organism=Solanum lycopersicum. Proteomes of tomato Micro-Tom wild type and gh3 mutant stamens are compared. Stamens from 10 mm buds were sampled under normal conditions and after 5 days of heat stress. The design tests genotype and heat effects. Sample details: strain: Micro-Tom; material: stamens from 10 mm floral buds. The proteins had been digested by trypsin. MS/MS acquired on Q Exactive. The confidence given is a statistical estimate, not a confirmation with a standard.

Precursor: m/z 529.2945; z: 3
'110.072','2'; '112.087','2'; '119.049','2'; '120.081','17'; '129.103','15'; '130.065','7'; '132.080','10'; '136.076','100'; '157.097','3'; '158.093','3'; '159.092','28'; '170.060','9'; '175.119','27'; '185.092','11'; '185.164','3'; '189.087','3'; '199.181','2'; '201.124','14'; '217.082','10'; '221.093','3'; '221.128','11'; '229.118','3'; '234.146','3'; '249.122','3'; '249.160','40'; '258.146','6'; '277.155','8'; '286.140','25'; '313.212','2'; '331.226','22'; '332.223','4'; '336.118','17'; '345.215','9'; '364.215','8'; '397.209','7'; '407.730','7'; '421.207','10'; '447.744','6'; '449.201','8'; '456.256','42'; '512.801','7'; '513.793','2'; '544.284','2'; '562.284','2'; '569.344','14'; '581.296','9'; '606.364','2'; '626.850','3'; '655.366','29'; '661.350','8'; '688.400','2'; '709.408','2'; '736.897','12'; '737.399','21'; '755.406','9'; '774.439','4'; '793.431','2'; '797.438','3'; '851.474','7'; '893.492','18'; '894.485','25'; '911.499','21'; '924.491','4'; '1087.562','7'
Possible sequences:
1) IYGDIIPSPLADRR [0.99]
Calculated monoisotopic mass: 1584.8624 Da
Bonds covered: 10 of 13
Protein: Succinate-semialdehyde dehydrogenase (LeSSADH, B1Q3F8)
Location: 164-177
Protein's organism: Solanum lycopersicum
Peak labels: imm. Y at 136.076, y8++ at 456.256, a2 at 249.160, y12++ at 655.366, y1 at 175.119, y8-NH3 at 894.485, GDI internal at 286.140, y2 at 331.226, y8 at 911.499, y13++ isotope at 737.399, y8-H2O at 893.492, YGD internal at 336.118, y10++ at 569.344, DI-CO internal at 201.124, y13++ at 736.897, PS internal at 185.092, a4 at 421.207, PSPLAD internal at 581.296, b4 at 449.201, y6++ at 364.215, b2 at 277.155, y9++ at 512.801, y7++ at 407.730, PLAD internal at 397.209, y8-NH3++ at 447.744, PS-CO internal at 157.097, DI internal at 229.118, y7-NH3 at 797.438, y11++ at 626.850, YG internal at 221.093, y1-NH3 at 158.093, imm. R-NH3 at 112.087, b5 at 562.284, y2-H2O at 313.212, y6-H2O at 709.408, b5-H2O at 544.284